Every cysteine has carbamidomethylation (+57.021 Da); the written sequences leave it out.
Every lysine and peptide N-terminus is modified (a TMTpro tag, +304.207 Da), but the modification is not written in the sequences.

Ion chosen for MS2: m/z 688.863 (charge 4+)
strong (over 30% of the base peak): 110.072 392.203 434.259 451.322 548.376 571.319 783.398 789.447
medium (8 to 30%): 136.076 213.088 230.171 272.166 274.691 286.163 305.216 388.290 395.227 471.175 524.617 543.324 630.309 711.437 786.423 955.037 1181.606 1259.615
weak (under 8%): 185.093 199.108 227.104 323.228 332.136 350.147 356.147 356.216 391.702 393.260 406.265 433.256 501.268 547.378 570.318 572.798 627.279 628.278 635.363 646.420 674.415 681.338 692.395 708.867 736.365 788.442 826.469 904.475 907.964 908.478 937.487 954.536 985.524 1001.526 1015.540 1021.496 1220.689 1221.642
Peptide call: EHPDPGSKDPEEDYPK
Match confidence: 0.99
Modifications: only the fixed ones
Formula: C103[13C]21H189N23[15N]6O40
Calculated mass: 2751.4173 Da
Matched intensity: 79%
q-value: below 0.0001
From protein: Set1/Ash2 histone methyltransferase complex subunit ASH2 (Ash2l, Q91X20)
Taxon: Mus musculus
Residues the ladder does not order: P3-D4, P5-D9, P10-E12
Annotation: immonium H 110.072, immonium Y 136.076, int(PD-CO) 185.093, int(PE-CO) 199.108, int(PD) 213.088, int(PE) 227.104, y2++ 274.691, b2++ 286.163, intact tag 305.216, int(HPD) 350.147, int(PEE) 356.147, b4++ 392.203, a1+ 406.265, b1+ 434.259, y1+ 451.322, int(DPEE) 471.175, b9+++ 524.617, a2+ 543.324, y2+ 548.376, b2+ 571.319, int(PGSK) 674.415, b13+++ 681.338, int(GSKD) 692.395, y3+ 711.437, b4+ 783.398, b9++ 786.423, int(PGSKD) 789.447, y4+ 826.469, y12++ 985.524, y7+ 1181.606

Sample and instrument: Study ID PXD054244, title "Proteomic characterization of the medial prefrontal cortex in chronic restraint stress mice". The sample originates from Mus musculus. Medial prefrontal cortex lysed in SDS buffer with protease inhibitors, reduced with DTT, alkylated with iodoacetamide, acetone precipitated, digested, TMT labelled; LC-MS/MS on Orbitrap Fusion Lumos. Experimental condition: material: medial prefrontal cortex. The protein sample was treated with trypsin for digestion. Data were collected on Orbitrap Fusion Lumos.